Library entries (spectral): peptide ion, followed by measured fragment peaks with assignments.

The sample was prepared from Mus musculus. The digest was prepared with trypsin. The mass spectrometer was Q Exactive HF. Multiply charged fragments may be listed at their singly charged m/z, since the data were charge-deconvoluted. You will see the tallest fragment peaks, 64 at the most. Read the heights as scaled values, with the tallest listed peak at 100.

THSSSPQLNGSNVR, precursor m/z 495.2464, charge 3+
101.072/17.2 "imm. Q", 102.056/9.9, 110.072/12.6 "imm. H"
113.072/4.4, 115.087/15.2, 116.071/4.4
120.081/5.6, 127.087/4.6, 129.067/11.5
129.103/100.0, 130.087/32.7, 131.082/4.2
136.076/22.9, 143.118/8.5, 147.113/36.8
155.082/5.2, 159.077/4.4, 169.134/4.3
171.113/9.7, 173.093/5.4, 173.129/5.9
175.120/24.0 "y1", 181.098/4.4, 195.077/6.1
197.129/7.3, 199.108/5.5, 204.135/6.0
215.140/5.4, 226.119/16.2, 227.103/8.3
227.115/4.7, 239.115/17.3 "b2", 240.099/10.2
240.135/5.5, 244.167/4.5, 260.198/21.0
268.167/8.8, 274.188/10.7 "y2", 288.204/5.5
307.649/4.3, 326.147/4.8 "b3", 340.126/5.4
368.158/11.3, 388.231/5.0 "y3", 464.191/5.5
472.253/22.9, 482.201/26.8 "b5-18", 500.212/32.2 "b5"
517.301/5.6, 520.250/9.5, 532.286/34.7 "y5"
600.313/4.6, 614.291/7.0, 629.302/9.5 "y6-17"
646.329/44.0 "y6", 657.297/5.1, 701.360/4.7
725.323/22.4 "b7", 729.355/26.8, 742.387/6.3 "y7-17"
759.413/16.9 "y7", 842.439/8.1, 988.544/48.4
989.652/9.8
Chance of being right: 99%